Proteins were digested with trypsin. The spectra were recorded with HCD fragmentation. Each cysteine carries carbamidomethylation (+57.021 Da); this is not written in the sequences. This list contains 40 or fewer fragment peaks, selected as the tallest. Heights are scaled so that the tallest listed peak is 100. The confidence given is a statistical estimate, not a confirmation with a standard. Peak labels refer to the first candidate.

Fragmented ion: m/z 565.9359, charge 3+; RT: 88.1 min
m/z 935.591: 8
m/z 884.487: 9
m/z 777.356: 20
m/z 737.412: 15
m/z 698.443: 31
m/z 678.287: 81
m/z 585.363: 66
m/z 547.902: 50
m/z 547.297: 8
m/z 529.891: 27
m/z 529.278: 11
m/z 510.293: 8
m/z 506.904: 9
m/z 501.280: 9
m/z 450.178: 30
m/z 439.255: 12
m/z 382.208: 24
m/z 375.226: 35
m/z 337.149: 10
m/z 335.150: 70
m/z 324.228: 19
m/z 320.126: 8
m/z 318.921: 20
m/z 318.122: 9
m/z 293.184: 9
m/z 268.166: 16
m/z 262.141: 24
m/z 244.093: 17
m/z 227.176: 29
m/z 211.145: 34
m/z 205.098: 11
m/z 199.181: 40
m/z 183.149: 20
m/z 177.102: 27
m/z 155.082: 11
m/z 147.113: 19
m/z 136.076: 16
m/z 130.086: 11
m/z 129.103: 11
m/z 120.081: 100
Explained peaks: 335.150 y2 +CR, 450.178 y3 +D, 678.287 y5 +LD, 777.356 y6 +V, 205.098 b2 +GF, 320.126 b3 +D, 318.122 y2-NH3, 177.102 a2, 120.081 imm. F
Proposed sequence: GFDQLLNMVLDDCR
Confidence: fairly high, 90%
Close rivals: n/a
Theoretical neutral mass: 1694.7756 Da; Error: +6.0 ppm; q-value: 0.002
Likely co-fragmented peptide: ILEPGLNFLLPIIDK (3+, m/z 565.68): 147.113 y1, 227.176 b2, 262.141 y2, 375.226 y3, 510.293 b5, 585.363 y5, 698.443 y6, 884.487 b8